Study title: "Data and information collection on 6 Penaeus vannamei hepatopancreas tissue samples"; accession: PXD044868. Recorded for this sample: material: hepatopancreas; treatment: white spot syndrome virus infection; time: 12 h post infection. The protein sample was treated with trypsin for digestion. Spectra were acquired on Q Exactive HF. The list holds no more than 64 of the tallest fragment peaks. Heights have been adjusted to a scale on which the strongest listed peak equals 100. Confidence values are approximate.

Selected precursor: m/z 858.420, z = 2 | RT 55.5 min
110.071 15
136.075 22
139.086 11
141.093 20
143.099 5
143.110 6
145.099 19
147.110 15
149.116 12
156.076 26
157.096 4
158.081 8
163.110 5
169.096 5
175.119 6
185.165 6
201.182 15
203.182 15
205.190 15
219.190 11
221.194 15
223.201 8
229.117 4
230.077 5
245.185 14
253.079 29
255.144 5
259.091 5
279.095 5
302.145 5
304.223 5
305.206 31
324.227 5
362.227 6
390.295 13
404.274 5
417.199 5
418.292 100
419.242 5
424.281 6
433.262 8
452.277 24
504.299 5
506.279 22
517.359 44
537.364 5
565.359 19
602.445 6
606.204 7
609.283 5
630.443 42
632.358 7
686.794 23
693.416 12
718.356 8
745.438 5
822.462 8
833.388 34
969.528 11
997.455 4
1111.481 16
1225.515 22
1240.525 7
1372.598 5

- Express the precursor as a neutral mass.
  The value is 1714.825 Da, the product of (m/z − 1.00728) and 2.

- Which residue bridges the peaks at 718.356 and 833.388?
  Measured gap 115.032 versus residue mass 115.027: a match to aspartate (D).

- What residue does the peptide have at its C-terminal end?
  Leucine or isoleucine, written L/I.

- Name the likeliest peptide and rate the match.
  (+304.21)-GGSPDDYDNFVIL
Est. probability: 99%

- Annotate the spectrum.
  245.185 [y2]; 362.227 [b1]; 506.279 [b3]; 718.356 [b5]; 833.388 [b6]; 1111.481 [b8]; 1225.515 [b9]; 1372.598 [b10]; 136.075 [imm(Y)]